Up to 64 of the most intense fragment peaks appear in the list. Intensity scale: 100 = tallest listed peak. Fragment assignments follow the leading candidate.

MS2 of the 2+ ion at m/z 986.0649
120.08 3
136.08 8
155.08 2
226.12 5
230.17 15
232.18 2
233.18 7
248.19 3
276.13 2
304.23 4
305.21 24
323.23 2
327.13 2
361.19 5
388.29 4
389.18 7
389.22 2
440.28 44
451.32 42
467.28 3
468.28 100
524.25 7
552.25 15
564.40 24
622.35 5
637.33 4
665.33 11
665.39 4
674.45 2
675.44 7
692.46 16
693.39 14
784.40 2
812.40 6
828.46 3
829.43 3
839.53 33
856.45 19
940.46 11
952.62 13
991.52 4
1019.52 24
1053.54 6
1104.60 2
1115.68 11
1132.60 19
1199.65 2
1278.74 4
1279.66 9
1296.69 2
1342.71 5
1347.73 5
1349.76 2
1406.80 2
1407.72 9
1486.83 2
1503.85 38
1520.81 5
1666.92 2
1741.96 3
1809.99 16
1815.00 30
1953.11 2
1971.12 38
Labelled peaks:
* 451.32 = y1 +K(+304.21)
* 564.40 = y2 +I
* 692.46 = y3 +Q
* 839.53 = y4 +F
* 952.62 = y5 +I
* 1115.68 = y6 +Y
* 1278.74 = y7 +Y
* 1406.80 = y9 +GA
* 1503.85 = y10 +P
* 468.28 = b1 +(+304.21)-Y
* 622.35 = b3 +PG
* 693.39 = b4 +A
* 856.45 = b5 +Y
* 1019.52 = b6 +Y
* 1132.60 = b7 +I
* 1279.66 = b8 +F
* 1407.72 = b9 +Q
* 1520.81 = b10 +I
* 674.45 = y3-18
* 675.44 = y3-17
* 1486.83 = y10-17
* 440.28 = a1
* 665.39 = a4
* 828.46 = a5
* 991.52 = a6
* 1104.60 = a7
* 1971.12 = p
* 155.08 = int. PG
* 226.12 = int. PGA
* 276.13 = int. FQ
* 327.13 = int. YY
* 389.18 = int. PGAY
* 389.22 = int. IFQ
* 552.25 = int. PGAYY
* 665.33 = int. PGAYYI
* 120.08 = F immonium
* 136.08 = Y immonium
* 305.21 = whole tag
Best match: (+304.21)-YPGAYYIFQIK(+304.21) (near certain)
Calculated monoisotopic mass: 1970.1163 Da | Explained intensity: 79% | Backbone bonds with an ion: 10 of 10 | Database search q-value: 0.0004 | Taxon: Python bivittatus | Measured neutral mass: 1970.115 Da

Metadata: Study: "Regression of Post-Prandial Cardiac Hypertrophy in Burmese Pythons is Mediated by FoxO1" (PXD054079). The sample is from Python bivittatus. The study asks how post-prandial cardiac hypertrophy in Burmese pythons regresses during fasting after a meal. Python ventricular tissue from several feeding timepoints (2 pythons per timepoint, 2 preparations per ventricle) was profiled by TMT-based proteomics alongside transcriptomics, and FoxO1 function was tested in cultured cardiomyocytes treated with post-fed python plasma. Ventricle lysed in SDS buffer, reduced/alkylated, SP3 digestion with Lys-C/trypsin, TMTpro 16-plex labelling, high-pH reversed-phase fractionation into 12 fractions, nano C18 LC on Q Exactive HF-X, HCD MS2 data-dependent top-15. The sample: material: heart ventricle tissue; mixed: pooled feeding timepoints (TMT multiplex). Protease for the digest: trypsin. The mass spectrometer was Q Exactive HF-X. Fragment peaks have been charge-reduced to 1+ wherever their charge could be determined.